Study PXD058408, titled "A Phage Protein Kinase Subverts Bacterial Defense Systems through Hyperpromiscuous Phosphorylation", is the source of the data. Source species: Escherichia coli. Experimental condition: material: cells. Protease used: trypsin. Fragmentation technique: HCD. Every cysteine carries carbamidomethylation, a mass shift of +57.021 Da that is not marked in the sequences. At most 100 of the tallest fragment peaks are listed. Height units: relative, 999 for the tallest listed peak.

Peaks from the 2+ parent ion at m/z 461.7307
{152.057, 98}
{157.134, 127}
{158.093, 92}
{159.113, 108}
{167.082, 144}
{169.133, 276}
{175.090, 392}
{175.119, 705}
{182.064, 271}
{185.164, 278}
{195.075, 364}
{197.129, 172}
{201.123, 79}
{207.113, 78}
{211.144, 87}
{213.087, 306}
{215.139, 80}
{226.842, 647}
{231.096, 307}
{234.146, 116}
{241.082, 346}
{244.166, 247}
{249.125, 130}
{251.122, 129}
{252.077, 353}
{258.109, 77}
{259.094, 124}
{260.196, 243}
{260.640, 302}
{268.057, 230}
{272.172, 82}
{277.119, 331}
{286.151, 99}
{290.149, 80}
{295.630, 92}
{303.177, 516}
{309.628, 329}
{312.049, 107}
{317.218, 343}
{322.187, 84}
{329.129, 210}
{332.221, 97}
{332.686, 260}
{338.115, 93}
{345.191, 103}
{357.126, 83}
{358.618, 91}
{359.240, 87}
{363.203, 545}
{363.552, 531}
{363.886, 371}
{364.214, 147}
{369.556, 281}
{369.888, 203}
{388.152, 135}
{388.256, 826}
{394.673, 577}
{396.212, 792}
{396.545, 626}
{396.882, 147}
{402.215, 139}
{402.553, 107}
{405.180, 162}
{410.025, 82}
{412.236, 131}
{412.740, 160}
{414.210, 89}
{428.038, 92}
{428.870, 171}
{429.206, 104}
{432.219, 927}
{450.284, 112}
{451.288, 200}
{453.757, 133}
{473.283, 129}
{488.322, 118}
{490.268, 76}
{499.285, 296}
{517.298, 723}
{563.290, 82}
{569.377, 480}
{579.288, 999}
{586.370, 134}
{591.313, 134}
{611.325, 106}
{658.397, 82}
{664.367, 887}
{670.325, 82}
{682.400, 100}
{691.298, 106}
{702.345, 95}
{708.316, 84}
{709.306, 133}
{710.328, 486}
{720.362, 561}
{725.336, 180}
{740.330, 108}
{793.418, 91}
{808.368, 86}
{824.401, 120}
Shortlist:
- EEFEAGIK | 0.99
Mods: none
Chemical formula: C41H63N9O15
Precursor error: +2.7 ppm
Intensity explained: 19%
Bonds covered: 5 of 7
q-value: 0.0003
Source protein: NADH-quinone oxidoreductase subunit F (nuoF, P31979)
Peak labels: 260.20: y2 +IK; 317.22: y3 +G; 388.26: y4 +A; 517.30: y5 +E; 664.37: y6 +F; 332.69: y6^2; 259.09: b2 +EE; 499.29: y5-H2O; 241.08: b2-H2O; 388.15: b3-H2O; 231.10: a2